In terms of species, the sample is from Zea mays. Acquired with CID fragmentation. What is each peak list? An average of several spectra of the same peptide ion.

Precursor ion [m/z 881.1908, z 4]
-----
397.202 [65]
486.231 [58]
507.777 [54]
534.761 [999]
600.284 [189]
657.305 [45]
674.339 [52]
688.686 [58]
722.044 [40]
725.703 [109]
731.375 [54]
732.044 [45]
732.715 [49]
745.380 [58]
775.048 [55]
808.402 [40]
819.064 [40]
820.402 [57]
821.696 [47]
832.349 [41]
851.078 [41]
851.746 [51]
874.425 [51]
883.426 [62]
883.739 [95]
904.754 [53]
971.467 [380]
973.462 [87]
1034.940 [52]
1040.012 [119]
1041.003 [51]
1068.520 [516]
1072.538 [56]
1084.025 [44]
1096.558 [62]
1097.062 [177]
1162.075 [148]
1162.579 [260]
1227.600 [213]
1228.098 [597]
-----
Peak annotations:
674.339 → y6
745.380 → y7 +A
874.425 → y8 +E
971.467 → y9 +P
486.231 → y9++
1068.520 → y10 +P
534.761 → y10++
600.284 → y11++ +M
1040.012 → b19++
1096.558 → b20++ +L
731.375 → b20+++
1162.075 → b21++ +M
775.048 → b21+++
1227.600 → b22++ +M
851.078 → b23+++ +P
883.426 → b24+++ +P
657.305 → y6-NH3
1162.579 → b21++ isotope
1228.098 → b22++ isotope
Top hit: GPLVPNHVLMIPVEHC[Carbamidomethyl]PSTLMMPPEAEAELGR (90%)
Formula: C154H249N41O45S4
Matched intensity: 75%
Backbone bonds with an ion: 8 of 31